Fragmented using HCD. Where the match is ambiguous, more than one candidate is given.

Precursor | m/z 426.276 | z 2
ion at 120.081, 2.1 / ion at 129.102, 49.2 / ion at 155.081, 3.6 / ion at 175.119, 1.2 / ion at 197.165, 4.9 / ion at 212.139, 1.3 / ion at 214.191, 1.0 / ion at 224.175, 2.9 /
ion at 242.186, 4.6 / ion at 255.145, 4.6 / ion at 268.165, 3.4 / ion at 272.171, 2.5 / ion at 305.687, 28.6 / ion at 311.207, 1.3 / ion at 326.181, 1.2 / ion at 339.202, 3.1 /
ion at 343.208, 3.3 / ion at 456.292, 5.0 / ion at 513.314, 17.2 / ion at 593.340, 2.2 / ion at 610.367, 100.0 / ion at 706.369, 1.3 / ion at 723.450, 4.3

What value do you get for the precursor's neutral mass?
850.537 Da, which is the difference m/z − 1.00728 multiplied by 2.

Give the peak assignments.
175.119 is y1 +R, 272.171 is y2 +P, 343.208 is y3 +A, 456.292 is y4 +L, 513.314 is y5 +G, 610.367 is y6 +P, 305.687 is y6^2, 723.450 is y7 +I, 242.186 is b2 +KI, 255.145 is y2-17, 326.181 is y3-17, 593.340 is y6-17, 224.175 is b2-18, 214.191 is a2, 155.081 is internal PG, 268.165 is internal IPG, 339.202 is internal PGLA

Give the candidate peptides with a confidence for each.
KIPGLAPR (secure)

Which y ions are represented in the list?
y1, y2, y3, y4, y5, y6 and y7.